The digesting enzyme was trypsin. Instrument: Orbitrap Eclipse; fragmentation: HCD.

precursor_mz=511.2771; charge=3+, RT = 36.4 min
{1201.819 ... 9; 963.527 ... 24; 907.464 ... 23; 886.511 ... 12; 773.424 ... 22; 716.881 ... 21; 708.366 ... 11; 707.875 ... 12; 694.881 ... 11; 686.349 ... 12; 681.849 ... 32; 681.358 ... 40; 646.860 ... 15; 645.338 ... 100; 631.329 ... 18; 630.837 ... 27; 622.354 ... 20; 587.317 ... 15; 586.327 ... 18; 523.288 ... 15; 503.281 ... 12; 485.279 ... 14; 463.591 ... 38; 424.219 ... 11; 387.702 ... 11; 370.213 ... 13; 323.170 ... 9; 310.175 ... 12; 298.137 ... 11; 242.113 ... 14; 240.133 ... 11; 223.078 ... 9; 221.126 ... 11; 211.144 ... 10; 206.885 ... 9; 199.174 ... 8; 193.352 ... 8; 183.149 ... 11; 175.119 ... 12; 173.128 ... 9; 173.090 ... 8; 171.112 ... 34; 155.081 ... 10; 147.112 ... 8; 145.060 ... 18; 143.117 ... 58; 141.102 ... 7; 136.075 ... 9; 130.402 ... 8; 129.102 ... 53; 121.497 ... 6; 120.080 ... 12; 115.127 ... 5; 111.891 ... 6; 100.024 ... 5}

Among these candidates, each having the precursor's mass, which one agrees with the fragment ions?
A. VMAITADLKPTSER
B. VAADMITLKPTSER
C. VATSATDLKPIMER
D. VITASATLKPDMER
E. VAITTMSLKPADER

C = VATSATDLKPIMER. The b and y ion matches total 3 for A, 4 for B, 10 for C, 2 for D and 4 for E.

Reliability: confident
Labelled peaks:
ion	m/z
a2	143.117
b2	171.112
y1	175.119
y5^2	323.170
y10^2	587.317
y11^2	630.837
y5	645.338
y12^2	681.358
y13-H2O^2	707.875
y13-NH3^2	708.366
y13^2	716.881
y6	773.424
y7	886.511
Probable co-eluting peptide: SGPAEKPMIVVNYK [z=3] - b2 145.060, y1 147.112, b3 242.113, y2 310.175, y3 424.219, y4 523.288, y5 622.354, y8 963.527